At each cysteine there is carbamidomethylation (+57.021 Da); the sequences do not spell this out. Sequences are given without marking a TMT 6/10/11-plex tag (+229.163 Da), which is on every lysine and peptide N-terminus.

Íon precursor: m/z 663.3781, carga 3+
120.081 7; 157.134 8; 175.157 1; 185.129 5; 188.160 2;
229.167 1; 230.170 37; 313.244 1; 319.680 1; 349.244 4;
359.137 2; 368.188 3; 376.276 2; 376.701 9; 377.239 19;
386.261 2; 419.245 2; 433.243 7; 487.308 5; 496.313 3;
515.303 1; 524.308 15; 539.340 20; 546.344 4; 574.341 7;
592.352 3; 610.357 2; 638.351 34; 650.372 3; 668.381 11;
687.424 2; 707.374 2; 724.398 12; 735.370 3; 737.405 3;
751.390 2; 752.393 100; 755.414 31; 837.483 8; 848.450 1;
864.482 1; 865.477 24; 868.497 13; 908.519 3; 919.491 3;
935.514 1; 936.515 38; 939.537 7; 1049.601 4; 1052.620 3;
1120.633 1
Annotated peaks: 376.276 is y1; 939.537 is y5; 1052.620 is y6; 936.515 is b7; 1049.601 is b8; 919.491 is b7-NH3; 230.170 is tag ion
Potential peptides:
- TNAGYSLLYTLWK - 0.40
- something unlisted - 0.60
Neutral mass: 1987.112 Da

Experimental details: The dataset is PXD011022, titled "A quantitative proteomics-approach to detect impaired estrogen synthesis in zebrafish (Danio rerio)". The sample is from Danio rerio. Sample conditions: material: liver; time: 21 days exposure. The peptides come from proteins digested with trypsin. Instrument | Q Exactive.